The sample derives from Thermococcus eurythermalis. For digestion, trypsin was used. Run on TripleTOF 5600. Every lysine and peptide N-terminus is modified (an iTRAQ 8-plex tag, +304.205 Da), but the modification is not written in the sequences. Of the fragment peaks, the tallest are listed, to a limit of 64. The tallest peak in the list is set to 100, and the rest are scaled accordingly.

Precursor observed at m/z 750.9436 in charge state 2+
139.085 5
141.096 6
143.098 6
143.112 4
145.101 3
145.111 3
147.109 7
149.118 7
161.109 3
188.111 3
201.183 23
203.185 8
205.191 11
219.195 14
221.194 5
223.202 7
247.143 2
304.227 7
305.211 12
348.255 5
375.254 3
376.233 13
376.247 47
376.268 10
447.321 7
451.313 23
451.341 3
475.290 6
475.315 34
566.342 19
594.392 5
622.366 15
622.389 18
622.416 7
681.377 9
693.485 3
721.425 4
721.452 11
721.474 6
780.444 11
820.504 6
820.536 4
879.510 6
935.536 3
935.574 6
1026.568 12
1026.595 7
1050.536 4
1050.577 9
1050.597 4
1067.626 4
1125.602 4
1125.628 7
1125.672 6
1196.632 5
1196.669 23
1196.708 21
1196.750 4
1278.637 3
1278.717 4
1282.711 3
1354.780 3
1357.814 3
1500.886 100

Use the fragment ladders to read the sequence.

Precursor neutral mass is 1499.873 Da (m/z 750.9436, charge state 2+).

y series, read from the C-terminus, starting from water plus a proton (19.018):
y1 451.313: +432.295 = K(+304.21)
y2 566.342: +115.029 = D
y3 681.377: +115.035 = D
y4 780.444: +99.067 = V
y5 879.510: +99.066 = V
y6 1026.568: +147.058 = F
y7 1125.628: +99.060 = V
Last y ion to MH+: 375.25 = A with the terminal +304.21

b ladder from the N-terminus, baseline proton = 1.007:
b1 376.247: +375.240 = A with the terminal +304.21
b2 475.315: +99.068 = V
b3 622.389: +147.074 = F
b4 721.452: +99.063 = V
b5 820.536: +99.084 = V
b7 1050.577: +230.041 = perhaps D + D
Delta mass, final b ion to full peptide (MH+ minus water): 432.29 = K(+304.21)

The peptide in the match is AVFVVDDK, at 1499.881 Da by calculation.

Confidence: 99%
Assignments: {"305.211": "intact tag", "348.255": "a(1)+", "376.247": "b(1)+", "447.321": "a(2)+", "451.313": "y(1)+", "475.315": "b(2)+", "566.342": "y(2)+", "594.392": "a(3)+", "622.389": "b(3)+", "681.377": "y(3)+", "721.452": "b(4)+", "780.444": "y(4)+", "820.536": "b(5)+", "879.510": "y(5)+", "935.536": "b(6)+", "1026.568": "y(6)+", "1050.577": "b(7)+", "1125.628": "y(7)+", "1500.886": "precursor+"}